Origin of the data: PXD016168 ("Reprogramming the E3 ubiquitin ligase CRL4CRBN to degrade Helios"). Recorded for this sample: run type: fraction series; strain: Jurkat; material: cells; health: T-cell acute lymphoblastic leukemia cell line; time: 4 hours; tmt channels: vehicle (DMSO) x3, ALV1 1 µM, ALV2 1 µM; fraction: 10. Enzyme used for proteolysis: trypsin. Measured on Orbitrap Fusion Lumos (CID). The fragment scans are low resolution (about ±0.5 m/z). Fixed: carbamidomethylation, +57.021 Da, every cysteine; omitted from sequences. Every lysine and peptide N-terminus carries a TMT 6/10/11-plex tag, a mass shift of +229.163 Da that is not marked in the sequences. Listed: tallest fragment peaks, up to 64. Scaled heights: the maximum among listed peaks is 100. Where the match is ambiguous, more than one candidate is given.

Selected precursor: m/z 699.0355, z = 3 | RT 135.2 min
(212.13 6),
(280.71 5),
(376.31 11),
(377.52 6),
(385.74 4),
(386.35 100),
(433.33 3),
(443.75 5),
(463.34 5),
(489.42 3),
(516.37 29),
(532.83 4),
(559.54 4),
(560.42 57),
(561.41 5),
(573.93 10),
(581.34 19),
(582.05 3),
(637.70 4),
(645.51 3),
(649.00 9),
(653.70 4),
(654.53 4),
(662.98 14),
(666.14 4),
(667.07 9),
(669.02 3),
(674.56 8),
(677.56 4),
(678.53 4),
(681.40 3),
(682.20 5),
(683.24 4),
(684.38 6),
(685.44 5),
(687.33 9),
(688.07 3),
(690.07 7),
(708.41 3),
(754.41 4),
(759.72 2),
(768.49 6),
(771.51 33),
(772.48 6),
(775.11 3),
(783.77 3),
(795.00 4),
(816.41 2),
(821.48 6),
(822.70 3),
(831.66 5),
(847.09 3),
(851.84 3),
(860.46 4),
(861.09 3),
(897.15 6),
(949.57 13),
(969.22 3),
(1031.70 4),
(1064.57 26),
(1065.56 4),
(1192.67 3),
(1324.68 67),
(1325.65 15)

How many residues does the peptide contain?
Residues: 13.

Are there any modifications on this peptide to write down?
The answer is no.

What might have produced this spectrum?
{"EWYLQDPYPNPSK": 0.99}

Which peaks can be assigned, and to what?
y3^2 at 280.71 | y1 at 376.31 | y5^2 at 386.35 | y2 at 463.34 | y7^2 at 516.37 | b6^2 at 532.83 | y3 at 560.42 | y3+i at 561.41 | y8^2 at 573.93 | b7^2 at 581.34 | b8^2 at 662.98 | y4 at 674.56 | b3 at 708.41 | b10^2 at 768.49 | y5 at 771.51 | y5+i at 772.48 | b4 at 821.48 | b5 at 949.57 | y7 at 1031.70 | b6 at 1064.57 | b6+i at 1065.56 | b8 at 1324.68 | b8+i at 1325.65

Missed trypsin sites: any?
Missed sites: 0.

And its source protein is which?
Homeobox protein SIX6 (SIX6, O95475), residues 145 to 157; the same sequence is also encoded elsewhere (other genes: 1).

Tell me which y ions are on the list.
y1, y2, y3, y4, y5, y7 and y8.

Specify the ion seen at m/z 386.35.
The signal at m/z 386.35 is annotated y5^2: the last 5 residues (PNPSK), charge 2+.